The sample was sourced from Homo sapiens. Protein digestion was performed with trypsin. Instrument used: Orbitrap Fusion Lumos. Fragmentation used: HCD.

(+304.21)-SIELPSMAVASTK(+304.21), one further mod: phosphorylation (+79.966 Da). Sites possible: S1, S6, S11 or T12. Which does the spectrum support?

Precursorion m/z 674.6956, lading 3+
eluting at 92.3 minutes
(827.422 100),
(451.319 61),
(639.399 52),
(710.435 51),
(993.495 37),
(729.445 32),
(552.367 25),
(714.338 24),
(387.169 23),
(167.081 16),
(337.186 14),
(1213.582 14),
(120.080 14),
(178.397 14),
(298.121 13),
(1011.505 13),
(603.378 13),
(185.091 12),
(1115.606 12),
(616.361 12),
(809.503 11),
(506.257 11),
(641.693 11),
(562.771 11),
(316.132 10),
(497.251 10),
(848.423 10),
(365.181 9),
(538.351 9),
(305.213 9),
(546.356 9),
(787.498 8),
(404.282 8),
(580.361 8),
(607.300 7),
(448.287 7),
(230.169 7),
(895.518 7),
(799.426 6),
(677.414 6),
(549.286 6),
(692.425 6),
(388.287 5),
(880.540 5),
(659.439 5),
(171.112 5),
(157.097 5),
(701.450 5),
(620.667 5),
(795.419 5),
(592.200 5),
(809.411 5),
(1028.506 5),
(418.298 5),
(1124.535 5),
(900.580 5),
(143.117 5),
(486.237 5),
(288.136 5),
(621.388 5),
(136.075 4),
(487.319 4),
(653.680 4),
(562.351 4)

Putting the modification on S1 matches b3 at 714.338 and b4 at 827.422; putting it on S6 does not. Compatible with y3 at 639.399, y4 at 710.435 and b4 at 827.422: S1. Not compatible: S11. Fits S1, not T12: y3 at 639.399, y4 at 710.435 and b4 at 827.422. The location is S1: (+304.21)-S(+79.97)IELPSMAVASTK(+304.21).

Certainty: 90%
Peak labels:
827.42  b4
451.32  y1
639.40  y3
710.44  y4
993.50  b6-18
729.45  b4-98
552.37  y2
714.34  b3
387.17  int(PSMA)
167.08  int(PS-18)
1213.58  b8
298.12  int(PSM-18)
1011.51  b6
185.09  int(PS)
1115.61  b8-98
616.36  b3-98
809.50  y5
316.13  int(PSM)
305.21  tag ion
799.43  a4
692.43  y4-18
880.54  y6
171.11  int(AV)
157.10  int(PS-28)
809.41  b4-18
1124.54  b7-18
143.12  int(AV-28)
486.24  int(PSMAV)
621.39  y3-18
487.32  b2-98